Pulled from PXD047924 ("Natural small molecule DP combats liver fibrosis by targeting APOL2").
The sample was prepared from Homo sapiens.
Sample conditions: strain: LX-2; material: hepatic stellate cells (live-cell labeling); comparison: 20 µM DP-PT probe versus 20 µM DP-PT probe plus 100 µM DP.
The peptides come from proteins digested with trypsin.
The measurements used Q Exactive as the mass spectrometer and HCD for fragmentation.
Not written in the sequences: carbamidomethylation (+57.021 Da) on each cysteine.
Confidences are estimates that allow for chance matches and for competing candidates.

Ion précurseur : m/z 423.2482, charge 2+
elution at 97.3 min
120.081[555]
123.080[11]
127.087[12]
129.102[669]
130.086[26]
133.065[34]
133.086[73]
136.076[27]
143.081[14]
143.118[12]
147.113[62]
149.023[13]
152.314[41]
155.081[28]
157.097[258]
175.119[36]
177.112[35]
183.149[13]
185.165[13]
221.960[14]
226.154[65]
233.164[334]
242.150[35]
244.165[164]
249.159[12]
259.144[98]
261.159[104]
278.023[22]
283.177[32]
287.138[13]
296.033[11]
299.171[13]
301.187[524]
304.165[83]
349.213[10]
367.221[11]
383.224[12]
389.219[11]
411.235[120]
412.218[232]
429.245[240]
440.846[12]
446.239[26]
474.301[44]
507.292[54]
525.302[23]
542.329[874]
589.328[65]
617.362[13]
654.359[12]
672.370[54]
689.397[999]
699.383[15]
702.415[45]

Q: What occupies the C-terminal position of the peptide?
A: K = lysine.

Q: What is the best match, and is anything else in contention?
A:
1) [Carbamyl]-LFLQGPK: 0.85

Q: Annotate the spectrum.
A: [(689.397, "y6"), (542.329, "y5"), (129.102, "a1"), (120.081, "imm(F)"), (301.187, "y3"), (233.164, "FL-CO internal"), (157.097, "b1"), (429.245, "y4"), (412.218, "y4-NH3"), (244.165, "y2"), (411.235, "y4-H2O"), (261.159, "FL internal"), (304.165, "b2"), (226.154, "y2-H2O"), (147.113, "y1"), (672.370, "y6-NH3"), (242.150, "LQ internal"), (283.177, "y3-H2O"), (155.081, "GP internal"), (446.239, "FLQG internal"), (130.086, "y1-NH3"), (525.302, "y5-NH3"), (699.383, "b6"), (299.171, "LQG internal"), (127.087, "GP-CO internal"), (389.219, "FLQ internal")]

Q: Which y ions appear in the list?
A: y1, y2, y3, y4, y5 and y6.

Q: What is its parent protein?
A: Pyruvate carboxylase, mitochondrial (PC, P11498), residues 1037 to 1043.

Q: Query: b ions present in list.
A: b1, b2 and b6.

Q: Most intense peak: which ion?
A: The ion y6 gives the peak at m/z 689.397; it corresponds to the last 6 residues (FLQGPK), charge 1+.